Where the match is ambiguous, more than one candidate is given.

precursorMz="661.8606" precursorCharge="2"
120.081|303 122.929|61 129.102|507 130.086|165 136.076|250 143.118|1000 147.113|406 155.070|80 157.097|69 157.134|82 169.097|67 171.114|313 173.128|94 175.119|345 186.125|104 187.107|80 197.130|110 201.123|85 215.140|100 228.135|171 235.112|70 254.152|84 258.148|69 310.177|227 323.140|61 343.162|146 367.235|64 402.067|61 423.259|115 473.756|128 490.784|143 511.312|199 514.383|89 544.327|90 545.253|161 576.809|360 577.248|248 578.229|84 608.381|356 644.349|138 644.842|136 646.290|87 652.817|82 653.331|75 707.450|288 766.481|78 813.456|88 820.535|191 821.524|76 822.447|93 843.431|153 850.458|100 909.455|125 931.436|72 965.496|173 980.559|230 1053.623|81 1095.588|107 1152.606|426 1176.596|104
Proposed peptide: GLGDC(+57.02)LVK(+57.02)IYK, medium
Neutral mass: 1321.707 Da
Labelled peaks:
m/z 129.10: y1-H2O
m/z 130.09: y1-NH3
m/z 136.08: immonium Y
m/z 143.12: a2
m/z 147.11: y1
m/z 171.11: b2
m/z 228.14: b3
m/z 310.18: y2
m/z 343.16: b4
m/z 423.26: y3
m/z 490.78: y7^2
m/z 576.81: y9^2
m/z 608.38: y4
m/z 707.45: y5
m/z 820.54: y6
m/z 980.56: y7
m/z 1095.59: y8
m/z 1152.61: y9
m/z 1176.60: b10

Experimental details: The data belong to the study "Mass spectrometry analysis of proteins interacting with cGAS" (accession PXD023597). The analysed material came from Homo sapiens. Experimental condition: strain: HEK293A; material: cell lysate immunoprecipitate; extract: S-protein agarose pull-down, SDS-PAGE gel slices, trypsin digest. Proteins were digested with trypsin. Mass spectrometer: LTQ Orbitrap Elite. Fragmentation method: HCD.